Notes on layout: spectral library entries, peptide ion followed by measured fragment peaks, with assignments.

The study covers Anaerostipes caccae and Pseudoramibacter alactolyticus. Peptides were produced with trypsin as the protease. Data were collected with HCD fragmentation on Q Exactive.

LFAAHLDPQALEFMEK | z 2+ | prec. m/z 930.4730
129.102|0.159 y(1)-H2O
130.086|0.050 y(1)-NH3
136.075|0.038
147.112|0.162 y(1)
166.062|0.030
173.091|0.045
178.133|0.051
181.108|0.032 int(AH-CO)
201.123|0.053 int(LD-CO)
206.129|0.049
209.103|0.123 int(AH)
219.113|0.040 int(FA)
223.155|0.059 int(HL-CO)
226.118|0.061 int(PQ)
229.117|0.059 int(LD)
233.166|0.168 a(2)
240.134|0.051
243.134|0.043 int(LE)
251.124|0.033
251.150|0.131 int(HL)
258.144|0.164 y(2)-H2O
261.090|0.057 int(ME)
261.159|0.234 b(2)
276.155|0.167 y(2)
277.119|0.043 int(EF)
279.117|0.034 int(FM)
280.139|0.099 int(AAH)
290.149|0.043 int(FAA)
297.155|0.071 int(PQA)
314.172|0.045 int(ALE)
322.187|0.046 int(AHL)
325.191|0.037
332.196|0.264 b(3)
341.144|0.056 int(DPQ)
348.165|0.055
366.176|0.209 int(HLD)
393.224|0.085 int(AAHL)
399.216|0.038
403.231|0.059 b(4)
407.195|0.236 y(3)
410.241|0.053 int(PQAL)
412.182|0.055 int(DPQA)
437.214|0.167 int(AHLD)
497.261|0.063 b(9)++
508.250|0.169
512.297|0.332 a(5)
525.269|0.069
532.779|0.158 b(10)++
539.282|0.098 int(PQALE)
540.292|0.413 b(5)
554.264|0.317 y(4)
589.321|0.054 b(11)++
592.286|0.050
625.384|0.123 a(6)
653.377|0.291 b(6)
653.845|0.119 b(12)++
654.310|0.054
655.320|0.096
683.306|0.161 y(5)
686.348|0.042 int(PQALEF)
729.352|0.197 y(12)++
750.404|0.038
764.885|0.041 y(13)++
767.391|0.046
768.403|0.532 b(7)
796.393|0.084 y(6)
800.388|0.075 y(14)++
800.908|0.041
817.391|0.050
867.429|0.130 y(7)
881.401|0.040
904.442|0.061
917.494|0.039
921.462|0.052 precursor-H2O++
932.413|0.037
946.435|0.057
975.504|0.049 b(9)-H2O
993.508|0.091 b(9)
1046.528|0.048 b(10)-H2O
1064.556|0.263 b(10)
1074.514|0.060 y(9)-H2O
1092.538|1.000 y(9)
1149.636|0.047 a(11)
1177.632|0.139 b(11)
1178.655|0.050
1189.553|0.060 y(10)-H2O
1207.563|0.389 y(10)
1271.715|0.045
1288.649|0.060 b(12)-H2O
1306.670|0.264 b(12)
1311.616|0.067
1319.667|0.062
1320.652|0.396 y(11)
1329.582|0.052
1453.747|0.193 b(13)
1457.715|0.203 y(12)
1528.721|0.045
1584.771|0.068 b(14)
1599.764|0.061 y(14)
1714.800|0.051
Match probability: 99%